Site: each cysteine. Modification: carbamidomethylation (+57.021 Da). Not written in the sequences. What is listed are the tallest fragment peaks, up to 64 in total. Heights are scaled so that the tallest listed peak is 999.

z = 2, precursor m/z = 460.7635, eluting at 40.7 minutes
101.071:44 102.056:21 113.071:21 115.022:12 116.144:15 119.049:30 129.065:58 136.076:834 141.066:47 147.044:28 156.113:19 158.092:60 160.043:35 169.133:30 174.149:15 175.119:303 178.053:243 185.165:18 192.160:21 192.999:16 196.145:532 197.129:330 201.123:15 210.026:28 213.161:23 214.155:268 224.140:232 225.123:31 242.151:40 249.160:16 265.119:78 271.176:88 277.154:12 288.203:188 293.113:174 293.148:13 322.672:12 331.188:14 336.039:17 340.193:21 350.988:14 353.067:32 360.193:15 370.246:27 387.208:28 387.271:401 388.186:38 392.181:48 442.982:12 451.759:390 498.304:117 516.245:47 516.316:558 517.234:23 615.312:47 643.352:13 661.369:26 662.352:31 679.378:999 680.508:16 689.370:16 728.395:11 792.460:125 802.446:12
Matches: {"QLYEVLR": "very high, 99%"}
Backbone bonds with an ion: 6 of 6
Precursor neutral mass: 919.512 Da
Order not shown by the fragments: none
What each peak is:
a1: 101.071
imm E: 102.056
imm Y: 136.076
y1-17: 158.092
y1: 175.119
internal-VL-28: 185.165
internal-VL: 213.161
a2: 214.155
b2-18: 224.140
b2-17: 225.123
b2: 242.151
internal-LY-28: 249.160
internal-YE-28: 265.119
y2-17: 271.176
internal-LY: 277.154
y2: 288.203
internal-YE: 293.113
y5-18^2: 331.188
y5^2: 340.193
y3-17: 370.246
b3-18: 387.208
y3: 387.271
b3-17: 388.186
internal-YEV: 392.181
prec-18^2: 451.759
y4-18: 498.304
b4-18: 516.245
y4: 516.316
b4-17: 517.234
b5-18: 615.312
y5-18: 661.369
y5-17: 662.352
y5: 679.378
b6-18: 728.395
y6: 792.460

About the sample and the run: Protease used: trypsin. Instrument = Q Exactive; fragmentation = HCD.